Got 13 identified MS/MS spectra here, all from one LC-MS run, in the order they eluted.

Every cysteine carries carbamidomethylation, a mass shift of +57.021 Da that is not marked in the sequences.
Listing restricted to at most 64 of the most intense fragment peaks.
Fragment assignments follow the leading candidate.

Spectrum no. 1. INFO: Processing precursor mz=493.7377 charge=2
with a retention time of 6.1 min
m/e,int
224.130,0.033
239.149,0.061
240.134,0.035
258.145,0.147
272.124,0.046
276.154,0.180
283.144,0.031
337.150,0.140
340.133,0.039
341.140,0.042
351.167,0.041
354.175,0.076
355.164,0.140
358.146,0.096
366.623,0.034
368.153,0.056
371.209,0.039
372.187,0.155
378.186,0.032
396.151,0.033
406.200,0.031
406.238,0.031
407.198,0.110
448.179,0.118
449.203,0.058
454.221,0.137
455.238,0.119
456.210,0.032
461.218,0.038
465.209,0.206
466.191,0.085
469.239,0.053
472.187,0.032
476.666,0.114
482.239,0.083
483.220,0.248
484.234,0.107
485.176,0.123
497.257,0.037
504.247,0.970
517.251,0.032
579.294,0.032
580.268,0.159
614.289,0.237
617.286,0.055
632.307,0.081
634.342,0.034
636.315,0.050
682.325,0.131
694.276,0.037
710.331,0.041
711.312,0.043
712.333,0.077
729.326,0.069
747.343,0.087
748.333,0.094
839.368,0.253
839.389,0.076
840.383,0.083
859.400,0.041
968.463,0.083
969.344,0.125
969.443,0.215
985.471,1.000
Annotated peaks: 276.154 y2, 407.198 y3, 504.247 y4, 632.307 y5, 747.343 y6, 240.134 b2, 355.164 b3, 483.220 b4, 580.268 b5, 711.312 b6, 258.145 y2-H2O, 614.289 y5-H2O, 729.326 y6-H2O, 337.150 b3-H2O, 465.209 b4-H2O, 466.191 b4-NH3, 694.276 b6-NH3, 340.133 internal PME-H2O, 358.146 internal PME, 372.187 internal KDQ, 469.239 internal KDQP, 472.187 internal DQPM
Suggested sequence: [Gln->pyro-Glu]-QKDQPMEK [99%]
From protein: 2-oxoacid ferredoxin oxidoreductase Vor (vor, A0A0H3CCR2)
Protein positions: 237-244

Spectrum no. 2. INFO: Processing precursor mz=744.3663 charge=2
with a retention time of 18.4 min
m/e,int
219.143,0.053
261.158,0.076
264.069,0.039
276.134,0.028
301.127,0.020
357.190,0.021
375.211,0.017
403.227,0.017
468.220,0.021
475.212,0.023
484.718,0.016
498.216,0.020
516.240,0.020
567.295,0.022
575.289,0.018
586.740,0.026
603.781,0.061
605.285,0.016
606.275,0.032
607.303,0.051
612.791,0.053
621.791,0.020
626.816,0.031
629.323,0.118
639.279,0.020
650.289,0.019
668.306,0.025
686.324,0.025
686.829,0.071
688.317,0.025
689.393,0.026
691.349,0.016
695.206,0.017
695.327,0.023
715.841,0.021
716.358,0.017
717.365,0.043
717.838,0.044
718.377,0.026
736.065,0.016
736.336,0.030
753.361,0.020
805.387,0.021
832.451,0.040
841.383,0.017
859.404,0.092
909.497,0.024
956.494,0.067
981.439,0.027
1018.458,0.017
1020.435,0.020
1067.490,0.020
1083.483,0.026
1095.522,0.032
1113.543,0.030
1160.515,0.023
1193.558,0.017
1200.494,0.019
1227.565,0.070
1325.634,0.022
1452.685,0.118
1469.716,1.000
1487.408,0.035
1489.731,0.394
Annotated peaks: 403.227 y3, 629.323 y5, 484.718 y8^2, 1083.483 y9, 606.275 y10^2, 607.303 b5, 859.404 b7, 1200.494 b10, 1193.558 y10-H2O, 841.383 b7-H2O, 1067.490 b9-H2O
Suggested sequence: LYKDSHDPEDLR [90%]
From protein: tRNA N6-adenosine threonylcarbamoyltransferase (tsaD, Q9ABZ9)
Protein positions: 267-278

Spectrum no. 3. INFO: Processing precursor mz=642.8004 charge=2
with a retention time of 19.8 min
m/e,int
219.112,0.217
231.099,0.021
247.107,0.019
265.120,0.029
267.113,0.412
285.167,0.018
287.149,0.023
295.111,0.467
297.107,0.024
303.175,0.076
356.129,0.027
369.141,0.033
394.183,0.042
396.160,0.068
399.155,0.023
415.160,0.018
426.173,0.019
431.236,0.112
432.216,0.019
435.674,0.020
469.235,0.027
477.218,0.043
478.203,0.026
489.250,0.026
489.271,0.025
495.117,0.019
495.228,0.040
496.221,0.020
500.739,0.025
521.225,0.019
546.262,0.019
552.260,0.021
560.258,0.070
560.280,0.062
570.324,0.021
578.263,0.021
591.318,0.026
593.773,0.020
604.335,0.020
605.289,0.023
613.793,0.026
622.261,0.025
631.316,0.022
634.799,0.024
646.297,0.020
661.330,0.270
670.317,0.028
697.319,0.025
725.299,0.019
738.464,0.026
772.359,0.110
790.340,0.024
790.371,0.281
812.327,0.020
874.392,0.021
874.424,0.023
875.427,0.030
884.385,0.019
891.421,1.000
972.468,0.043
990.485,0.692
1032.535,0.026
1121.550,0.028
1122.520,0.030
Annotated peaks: 303.175 y2, 431.236 y3, 560.280 y4, 661.330 y5, 790.371 y6, 891.421 y7, 990.485 y8, 295.111 b2, 394.183 b3, 495.228 b4, 285.167 y2-H2O, 772.359 y6-H2O, 874.392 y7-NH3, 972.468 y8-H2O, 552.260 y9-H2O^2, 477.218 b4-H2O, 267.113 a2, 231.099 internal TE
Suggested sequence: YMVTETEQQR [99%]
From protein: protein O-GlcNAc transferase (CCNA_00118, A0A0H3C4I9)
Protein positions: 503-512

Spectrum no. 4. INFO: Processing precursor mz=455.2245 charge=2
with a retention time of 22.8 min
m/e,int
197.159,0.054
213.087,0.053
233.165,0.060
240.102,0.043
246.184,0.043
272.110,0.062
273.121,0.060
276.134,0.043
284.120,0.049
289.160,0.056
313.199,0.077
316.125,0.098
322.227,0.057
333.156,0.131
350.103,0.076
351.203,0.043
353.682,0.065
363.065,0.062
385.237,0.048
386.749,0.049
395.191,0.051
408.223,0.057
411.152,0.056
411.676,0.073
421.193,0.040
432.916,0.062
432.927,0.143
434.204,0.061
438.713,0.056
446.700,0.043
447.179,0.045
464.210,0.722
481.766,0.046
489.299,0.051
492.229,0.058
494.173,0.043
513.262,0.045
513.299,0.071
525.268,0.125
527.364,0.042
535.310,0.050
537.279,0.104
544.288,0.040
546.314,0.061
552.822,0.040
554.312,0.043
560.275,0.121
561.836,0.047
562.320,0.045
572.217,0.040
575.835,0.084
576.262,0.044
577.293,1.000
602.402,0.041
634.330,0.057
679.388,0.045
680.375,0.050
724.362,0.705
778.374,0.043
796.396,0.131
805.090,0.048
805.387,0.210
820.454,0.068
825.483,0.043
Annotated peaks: 464.210 y4, 577.293 y5, 724.362 y6, 333.156 b3, 273.121 y2-NH3, 447.179 y4-NH3, 560.275 y5-NH3, 353.682 y6-H2O^2, 778.374 y7-NH3, 316.125 b3-NH3
Suggested sequence: NAFLSSDR [90%]
From protein: Multimodular transpeptidase-transglycosylase PBP 1A (pbp1A, A0A0H3C701)
Protein positions: 294-301

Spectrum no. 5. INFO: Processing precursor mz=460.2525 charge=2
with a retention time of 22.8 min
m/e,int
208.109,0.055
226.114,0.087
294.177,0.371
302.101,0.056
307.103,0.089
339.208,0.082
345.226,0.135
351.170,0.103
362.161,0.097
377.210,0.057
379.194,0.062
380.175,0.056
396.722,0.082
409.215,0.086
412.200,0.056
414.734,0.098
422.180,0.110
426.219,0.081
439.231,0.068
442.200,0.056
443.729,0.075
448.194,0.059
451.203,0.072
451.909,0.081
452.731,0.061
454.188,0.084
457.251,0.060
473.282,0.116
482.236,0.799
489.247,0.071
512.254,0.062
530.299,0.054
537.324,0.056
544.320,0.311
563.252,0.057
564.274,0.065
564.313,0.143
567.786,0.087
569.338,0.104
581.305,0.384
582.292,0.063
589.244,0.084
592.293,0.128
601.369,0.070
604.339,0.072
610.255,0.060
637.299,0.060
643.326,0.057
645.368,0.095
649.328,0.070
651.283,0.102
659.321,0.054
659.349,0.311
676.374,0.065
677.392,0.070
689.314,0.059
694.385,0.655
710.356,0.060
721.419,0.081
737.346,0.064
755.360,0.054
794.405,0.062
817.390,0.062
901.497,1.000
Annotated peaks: 482.236 y4, 581.305 y5, 694.385 y6, 226.114 b2, 339.208 b3, 564.274 y5-NH3, 676.374 y6-H2O, 208.109 b2-H2O, 564.313 b6-H2O
Suggested sequence: QPLVGSYR [90%]
From protein: Glutathione hydrolase proenzyme (CCNA_01035, A0A0H3C5B7)
Protein positions: 328-335

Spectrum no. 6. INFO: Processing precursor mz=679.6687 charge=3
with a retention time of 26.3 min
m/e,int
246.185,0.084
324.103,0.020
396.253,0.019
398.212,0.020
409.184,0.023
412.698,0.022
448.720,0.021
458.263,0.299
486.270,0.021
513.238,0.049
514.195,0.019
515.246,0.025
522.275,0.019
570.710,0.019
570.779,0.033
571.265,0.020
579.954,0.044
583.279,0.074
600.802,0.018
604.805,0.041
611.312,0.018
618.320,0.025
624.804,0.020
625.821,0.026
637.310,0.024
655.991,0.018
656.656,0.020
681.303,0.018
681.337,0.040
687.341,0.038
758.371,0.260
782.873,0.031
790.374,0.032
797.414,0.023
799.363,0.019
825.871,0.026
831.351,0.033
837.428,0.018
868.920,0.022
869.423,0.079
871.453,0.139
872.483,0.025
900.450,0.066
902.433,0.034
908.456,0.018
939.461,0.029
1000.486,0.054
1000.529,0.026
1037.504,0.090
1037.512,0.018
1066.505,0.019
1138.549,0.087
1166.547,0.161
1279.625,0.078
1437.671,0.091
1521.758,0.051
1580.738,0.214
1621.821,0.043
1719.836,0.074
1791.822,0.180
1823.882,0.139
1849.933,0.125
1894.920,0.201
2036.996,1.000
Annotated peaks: 246.185 y2, 458.263 y4, 687.341 y6, 871.453 y8, 1000.486 y9, 604.805 y11^2, 1621.821 y15, 868.920 y16^2, 1823.882 y17, 1894.920 y18, 655.991 y19^3, 515.246 b6, 758.371 b8, 900.450 b10, 1037.504 b11, 1166.547 b12, 1279.625 b13, 790.374 b16^2, 1791.822 b18, 1719.836 y16-NH3, 939.461 y18-NH3^2, 1138.549 a12, 2036.996 parent, 409.184 internal AAHE
Suggested sequence: AAASDVKDAAHEIANDPDVK [99%]
From protein: Conserved cell surface protein (CCNA_00282, A0A0H3C471)
Protein positions: 36-55

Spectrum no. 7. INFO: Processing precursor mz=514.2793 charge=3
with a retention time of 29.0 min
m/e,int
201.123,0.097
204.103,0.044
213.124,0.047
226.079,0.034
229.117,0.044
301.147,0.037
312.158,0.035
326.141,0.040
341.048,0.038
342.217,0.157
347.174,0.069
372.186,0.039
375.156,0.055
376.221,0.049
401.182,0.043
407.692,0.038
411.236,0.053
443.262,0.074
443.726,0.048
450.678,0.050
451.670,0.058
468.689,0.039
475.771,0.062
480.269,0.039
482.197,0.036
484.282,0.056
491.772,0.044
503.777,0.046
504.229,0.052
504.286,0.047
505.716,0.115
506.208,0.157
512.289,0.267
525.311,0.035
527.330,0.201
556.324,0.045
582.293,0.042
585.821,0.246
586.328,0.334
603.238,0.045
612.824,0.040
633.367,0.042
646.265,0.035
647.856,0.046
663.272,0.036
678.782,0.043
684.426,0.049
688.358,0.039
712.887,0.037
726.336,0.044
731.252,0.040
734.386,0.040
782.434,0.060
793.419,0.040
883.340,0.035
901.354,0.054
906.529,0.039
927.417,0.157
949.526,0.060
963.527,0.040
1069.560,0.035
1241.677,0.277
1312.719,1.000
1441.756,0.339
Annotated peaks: 527.330 y5, 342.217 y6^2, 512.289 y10^2, 585.821 y11^2, 1241.677 y12, 1312.719 y13, 1441.756 y14, 229.117 b2, 612.824 b12^2, 949.526 y9-NH3, 503.777 y10-NH3^2, 647.856 y13-H2O^2, 201.123 a2, 347.174 internal AAFG, 586.328 y11^2 13C
Suggested sequence: VEAAFGPADRPLAAR [99%]
From protein: Pseudouridine synthase (CCNA_00485, A0A0H3C4T0)
Protein positions: 239-253

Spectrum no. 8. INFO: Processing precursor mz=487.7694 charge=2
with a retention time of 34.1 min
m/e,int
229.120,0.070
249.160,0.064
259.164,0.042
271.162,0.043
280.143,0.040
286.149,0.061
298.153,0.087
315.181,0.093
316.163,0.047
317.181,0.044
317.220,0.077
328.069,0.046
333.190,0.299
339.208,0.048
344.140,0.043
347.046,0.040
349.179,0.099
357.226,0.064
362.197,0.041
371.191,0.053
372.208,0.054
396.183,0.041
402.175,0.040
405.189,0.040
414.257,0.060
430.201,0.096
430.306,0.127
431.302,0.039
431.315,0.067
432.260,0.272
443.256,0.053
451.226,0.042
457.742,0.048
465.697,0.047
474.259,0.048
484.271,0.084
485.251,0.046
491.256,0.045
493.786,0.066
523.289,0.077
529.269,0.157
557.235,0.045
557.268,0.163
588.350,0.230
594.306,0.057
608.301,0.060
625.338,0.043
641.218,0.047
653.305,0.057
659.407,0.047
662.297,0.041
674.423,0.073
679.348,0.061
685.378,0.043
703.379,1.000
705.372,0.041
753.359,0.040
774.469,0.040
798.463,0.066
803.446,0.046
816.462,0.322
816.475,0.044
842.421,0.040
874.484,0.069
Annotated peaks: 333.190 y2, 432.260 y3, 588.350 y5, 703.379 y6, 816.462 y7, 315.181 y2-H2O, 316.163 y2-NH3, 229.120 internal ID, 371.191 internal DGVV
Suggested sequence: SAIDGVVWK [99%]
From protein: Exodeoxyribonuclease 7 large subunit (xseA, B8GYM1)
Protein positions: 60-68

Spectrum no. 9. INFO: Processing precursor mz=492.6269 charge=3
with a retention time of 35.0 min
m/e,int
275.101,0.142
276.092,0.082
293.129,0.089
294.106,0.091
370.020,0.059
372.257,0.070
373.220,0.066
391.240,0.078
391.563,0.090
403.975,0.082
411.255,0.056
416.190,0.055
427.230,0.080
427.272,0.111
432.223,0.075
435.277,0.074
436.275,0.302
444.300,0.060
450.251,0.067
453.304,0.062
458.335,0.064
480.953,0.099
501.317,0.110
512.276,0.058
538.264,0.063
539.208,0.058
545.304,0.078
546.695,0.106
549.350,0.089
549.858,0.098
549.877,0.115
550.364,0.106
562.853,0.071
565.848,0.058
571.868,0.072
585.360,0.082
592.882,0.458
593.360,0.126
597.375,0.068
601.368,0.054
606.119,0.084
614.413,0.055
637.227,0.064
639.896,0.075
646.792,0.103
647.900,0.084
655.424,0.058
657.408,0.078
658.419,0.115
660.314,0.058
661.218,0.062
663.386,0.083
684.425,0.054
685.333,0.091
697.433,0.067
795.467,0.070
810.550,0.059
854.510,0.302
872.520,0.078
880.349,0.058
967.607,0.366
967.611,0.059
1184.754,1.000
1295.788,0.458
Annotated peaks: 444.300 y3, 501.317 y4, 614.413 y5, 436.275 y7^2, 1184.754 y10, 592.882 y10^2, 427.272 y3-NH3, 597.375 y5-NH3, 854.510 y7-NH3, 967.607 y8-NH3, 1295.788 y11-NH3, 647.900 y11-H2O^2, 275.101 b2-NH3
Suggested sequence: YQSLIEKLGLRR [90%]
From protein: Small ribosomal subunit protein uS15 (rpsO, B8GWZ1)
Protein positions: 78-89

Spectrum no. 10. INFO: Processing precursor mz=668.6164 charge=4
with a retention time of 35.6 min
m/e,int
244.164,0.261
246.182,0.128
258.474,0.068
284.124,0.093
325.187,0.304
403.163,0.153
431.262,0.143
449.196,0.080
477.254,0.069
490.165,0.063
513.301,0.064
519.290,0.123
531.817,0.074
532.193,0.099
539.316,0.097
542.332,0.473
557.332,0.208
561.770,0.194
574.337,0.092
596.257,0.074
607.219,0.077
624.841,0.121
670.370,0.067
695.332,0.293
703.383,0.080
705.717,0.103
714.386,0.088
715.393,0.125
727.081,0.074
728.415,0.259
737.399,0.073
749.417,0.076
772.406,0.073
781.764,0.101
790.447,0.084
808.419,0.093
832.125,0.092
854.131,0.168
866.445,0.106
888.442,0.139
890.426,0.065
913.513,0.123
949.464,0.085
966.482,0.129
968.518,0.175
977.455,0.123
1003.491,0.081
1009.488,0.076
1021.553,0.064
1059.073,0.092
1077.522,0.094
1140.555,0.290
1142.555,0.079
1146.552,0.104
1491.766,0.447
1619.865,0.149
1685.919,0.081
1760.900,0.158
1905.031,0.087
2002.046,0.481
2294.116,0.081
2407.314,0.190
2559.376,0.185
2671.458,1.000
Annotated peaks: 246.182 y2, 431.262 y4, 1491.766 y13, 1619.865 y14, 2002.046 y18, 705.717 y19^3, 557.332 b5, 539.316 b5-H2O, 2671.458 parent
Suggested sequence: ISEVKLPEGVKPAM[Oxidation]DRDFVIANVK [90%]
From protein: Large ribosomal subunit protein bL25 (rplY, B8GZU9)
Protein positions: 160-183
Another precursor seems to contribute: AGIETGIVFCNR, charge 2, m/z 668.84; its peaks: 449.196 y3, 695.332 y5, 808.419 y6, 966.482 y8

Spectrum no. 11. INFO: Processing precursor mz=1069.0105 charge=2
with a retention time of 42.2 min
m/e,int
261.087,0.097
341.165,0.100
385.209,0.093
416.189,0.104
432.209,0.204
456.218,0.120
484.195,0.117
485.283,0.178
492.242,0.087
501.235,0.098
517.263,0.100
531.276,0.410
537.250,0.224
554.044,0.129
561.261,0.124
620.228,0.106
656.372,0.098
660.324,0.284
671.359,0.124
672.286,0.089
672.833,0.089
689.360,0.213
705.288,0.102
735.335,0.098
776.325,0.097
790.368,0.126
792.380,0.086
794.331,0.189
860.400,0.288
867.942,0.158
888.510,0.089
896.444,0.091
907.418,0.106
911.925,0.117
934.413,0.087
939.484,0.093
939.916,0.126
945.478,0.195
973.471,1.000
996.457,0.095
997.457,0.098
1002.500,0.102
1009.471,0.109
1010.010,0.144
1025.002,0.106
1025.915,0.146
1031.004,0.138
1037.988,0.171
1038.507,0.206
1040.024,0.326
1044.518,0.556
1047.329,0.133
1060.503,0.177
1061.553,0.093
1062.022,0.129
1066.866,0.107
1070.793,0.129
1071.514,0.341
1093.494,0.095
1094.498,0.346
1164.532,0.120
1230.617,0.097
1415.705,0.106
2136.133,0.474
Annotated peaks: 794.331 y7, 907.418 y8, 1093.494 y9, 1164.532 y10, 432.209 b4, 531.276 b5, 660.324 b6, 860.400 b8, 973.471 b9, 1044.518 b10, 1230.617 b11, 776.325 y7-H2O, 792.380 b14-H2O^2, 1060.503 parent-NH3^2, 385.209 internal EALA
Suggested sequence: STDKVEEALAWIEESCAAK [90%]
From protein: Urocanate hydratase (hutU, B8H2R9)
Protein positions: 213-231

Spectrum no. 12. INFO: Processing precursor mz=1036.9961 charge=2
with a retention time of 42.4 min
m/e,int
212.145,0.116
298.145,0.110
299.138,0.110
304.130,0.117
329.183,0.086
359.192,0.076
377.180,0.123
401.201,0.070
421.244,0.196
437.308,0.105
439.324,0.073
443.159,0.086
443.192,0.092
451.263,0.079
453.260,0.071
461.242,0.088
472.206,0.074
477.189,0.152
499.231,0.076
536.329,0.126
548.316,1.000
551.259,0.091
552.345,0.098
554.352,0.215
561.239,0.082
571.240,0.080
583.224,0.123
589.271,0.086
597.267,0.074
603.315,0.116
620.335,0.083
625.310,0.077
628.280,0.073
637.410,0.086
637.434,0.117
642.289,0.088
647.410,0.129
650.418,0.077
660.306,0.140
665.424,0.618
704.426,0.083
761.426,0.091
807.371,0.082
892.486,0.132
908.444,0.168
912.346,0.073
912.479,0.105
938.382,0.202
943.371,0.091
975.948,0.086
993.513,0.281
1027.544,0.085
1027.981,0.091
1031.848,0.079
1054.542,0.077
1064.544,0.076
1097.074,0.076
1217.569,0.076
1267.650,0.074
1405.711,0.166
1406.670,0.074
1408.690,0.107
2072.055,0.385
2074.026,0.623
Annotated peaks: 451.263 y3, 548.316 y4, 761.426 y7, 892.486 y8, 993.513 y9, 1064.544 y10, 908.444 y17^2, 938.382 b9, 625.310 y12-NH3^2, 561.239 b6-H2O, 660.306 b7-H2O, 1027.981 parent-H2O^2, 304.130 internal ATM
Suggested sequence: AEGFSSVEMAATMGGVPLYR [90%]
From protein: Acetyltransferase (CCNA_01147, A0A0H3C785)
Protein positions: 134-153

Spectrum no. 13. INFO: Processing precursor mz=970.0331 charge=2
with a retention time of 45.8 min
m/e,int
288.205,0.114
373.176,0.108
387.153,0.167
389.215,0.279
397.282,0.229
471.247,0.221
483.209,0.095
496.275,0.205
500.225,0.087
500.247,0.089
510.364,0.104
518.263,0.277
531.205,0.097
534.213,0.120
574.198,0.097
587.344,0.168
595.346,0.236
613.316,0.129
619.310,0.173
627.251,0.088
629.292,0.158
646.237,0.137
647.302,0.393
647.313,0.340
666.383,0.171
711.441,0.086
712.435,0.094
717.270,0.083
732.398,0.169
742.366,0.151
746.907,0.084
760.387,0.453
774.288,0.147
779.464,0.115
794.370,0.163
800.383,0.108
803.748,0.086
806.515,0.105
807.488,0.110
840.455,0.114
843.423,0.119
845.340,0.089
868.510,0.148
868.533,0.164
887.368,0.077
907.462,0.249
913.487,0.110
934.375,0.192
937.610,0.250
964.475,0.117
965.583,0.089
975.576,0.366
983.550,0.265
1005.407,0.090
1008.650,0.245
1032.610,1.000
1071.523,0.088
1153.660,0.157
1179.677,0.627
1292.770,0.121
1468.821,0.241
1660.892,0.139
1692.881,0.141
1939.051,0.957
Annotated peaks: 496.275 y4, 595.346 y5, 666.383 y6, 779.464 y7, 975.576 y9, 1032.610 y10, 1179.677 y11, 1292.770 y12, 913.487 y16^2, 389.215 b3, 518.263 b4, 647.302 b5, 760.387 b6, 907.462 b7, 964.475 b8, 1660.892 y15-H2O, 500.247 b4-H2O, 629.292 b5-H2O, 742.366 b6-H2O, 619.310 a5, 1939.051 parent, 387.153 internal QEE
Suggested sequence: IFQEEIFGPVLAVTTFK [99%]
From protein: Aldehyde dehydrogenase (CCNA_03695, A0A0H3CCV8)
Protein positions: 398-414

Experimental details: The sample was taken from Caulobacter vibrioides NA1000. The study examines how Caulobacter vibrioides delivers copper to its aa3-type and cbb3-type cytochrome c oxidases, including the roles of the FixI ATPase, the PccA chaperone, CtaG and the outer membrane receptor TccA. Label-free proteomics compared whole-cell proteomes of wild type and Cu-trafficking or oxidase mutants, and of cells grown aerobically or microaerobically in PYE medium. The sample: strain: NA1000; material: whole cells. Digestion enzyme: trypsin. The instrument in this experiment was timsTOF Pro.